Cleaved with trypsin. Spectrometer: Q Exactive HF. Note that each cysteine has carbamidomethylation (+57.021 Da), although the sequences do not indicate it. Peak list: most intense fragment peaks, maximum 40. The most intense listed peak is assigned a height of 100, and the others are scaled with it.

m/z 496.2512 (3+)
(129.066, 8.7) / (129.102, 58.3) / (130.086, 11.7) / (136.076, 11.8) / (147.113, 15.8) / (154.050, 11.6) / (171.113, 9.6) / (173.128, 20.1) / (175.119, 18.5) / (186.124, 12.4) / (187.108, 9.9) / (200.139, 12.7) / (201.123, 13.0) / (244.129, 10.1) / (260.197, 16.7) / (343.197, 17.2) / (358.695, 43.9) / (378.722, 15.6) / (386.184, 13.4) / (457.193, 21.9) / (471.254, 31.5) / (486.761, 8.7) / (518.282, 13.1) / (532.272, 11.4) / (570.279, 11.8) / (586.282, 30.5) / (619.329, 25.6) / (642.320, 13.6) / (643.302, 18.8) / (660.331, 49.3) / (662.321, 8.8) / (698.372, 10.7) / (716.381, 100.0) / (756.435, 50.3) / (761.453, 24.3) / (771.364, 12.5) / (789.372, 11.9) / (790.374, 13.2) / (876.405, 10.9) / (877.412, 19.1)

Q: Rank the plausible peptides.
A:
1. KDVGADGQPTEELK, 0.99

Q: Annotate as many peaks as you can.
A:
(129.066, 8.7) internal-GA / (129.102, 58.3) y_1-H2O+ / (130.086, 11.7) y_1-NH3+ / (136.076, 11.8) unassigned / (147.113, 15.8) y_1+ / (154.050, 11.6) unassigned / (171.113, 9.6) unassigned / (173.128, 20.1) unassigned / (175.119, 18.5) unassigned / (186.124, 12.4) unassigned / (187.108, 9.9) unassigned / (200.139, 12.7) unassigned / (201.123, 13.0) unassigned / (244.129, 10.1) b_2+ / (260.197, 16.7) y_2+ / (343.197, 17.2) b_3+ / (358.695, 43.9) y_6++ / (378.722, 15.6) unassigned / (386.184, 13.4) b_8++ / (457.193, 21.9) internal-PTEE / (471.254, 31.5) b_5+ / (486.761, 8.7) unassigned / (518.282, 13.1) y_4+ / (532.272, 11.4) unassigned / (570.279, 11.8) internal-PTEEL / (586.282, 30.5) b_6+ / (619.329, 25.6) y_5+ / (642.320, 13.6) unassigned / (643.302, 18.8) b_7+ / (660.331, 49.3) unassigned / (662.321, 8.8) unassigned / (698.372, 10.7) y_6-H2O+ / (716.381, 100.0) y_6+ / (756.435, 50.3) unassigned / (761.453, 24.3) unassigned / (771.364, 12.5) b_8+ / (789.372, 11.9) unassigned / (790.374, 13.2) unassigned / (876.405, 10.9) unassigned / (877.412, 19.1) unassigned

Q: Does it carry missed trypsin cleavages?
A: It contains 1, located after K1.